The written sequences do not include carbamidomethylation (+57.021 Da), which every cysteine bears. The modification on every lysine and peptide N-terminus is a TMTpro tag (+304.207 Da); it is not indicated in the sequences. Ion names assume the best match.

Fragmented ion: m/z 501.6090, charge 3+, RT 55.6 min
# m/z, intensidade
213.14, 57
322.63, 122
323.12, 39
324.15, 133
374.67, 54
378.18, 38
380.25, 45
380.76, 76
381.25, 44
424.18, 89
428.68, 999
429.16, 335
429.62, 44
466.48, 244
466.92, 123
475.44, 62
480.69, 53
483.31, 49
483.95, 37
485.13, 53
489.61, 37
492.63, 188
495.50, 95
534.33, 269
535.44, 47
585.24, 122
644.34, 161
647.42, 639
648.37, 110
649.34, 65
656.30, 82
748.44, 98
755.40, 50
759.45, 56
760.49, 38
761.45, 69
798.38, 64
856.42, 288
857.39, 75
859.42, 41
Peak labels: 644.34: y(6)+; 322.63: y(6)++; 759.45: y(7)+; 380.25: y(7)++; 856.42: y(8)+; 428.68: y(8)++; 534.33: b(3)+; 647.42: b(4)+; 859.42: b(6)+; 535.44: b(3)+ isotope; 648.37: b(4)+ isotope; 857.39: y(8)+ isotope
Match: GTALPDPGSVER [good]
Modifications: only the fixed ones
Formula: C58[13C]7H108N16[15N]2O22
Theoretical neutral mass: 1501.8061 Da
Precursor error: -0.6 ppm
Intensity explained: 54%
Bond coverage: 4 of 11
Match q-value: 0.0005
Organism: Streptomyces formicae
Measured neutral mass: 1501.805 Da

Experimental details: The sample was taken from Streptomyces formicae. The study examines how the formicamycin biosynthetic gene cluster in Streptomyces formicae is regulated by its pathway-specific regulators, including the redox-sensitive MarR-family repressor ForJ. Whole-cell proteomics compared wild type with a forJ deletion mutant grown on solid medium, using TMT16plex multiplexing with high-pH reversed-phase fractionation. Sample details: material: whole-cell biomass; medium: SFM agar; time: 5 days growth. Enzyme used for proteolysis: trypsin. These are CID spectra acquired on Orbitrap Eclipse. Fragment masses are of low resolution, good to about 0.5 m/z.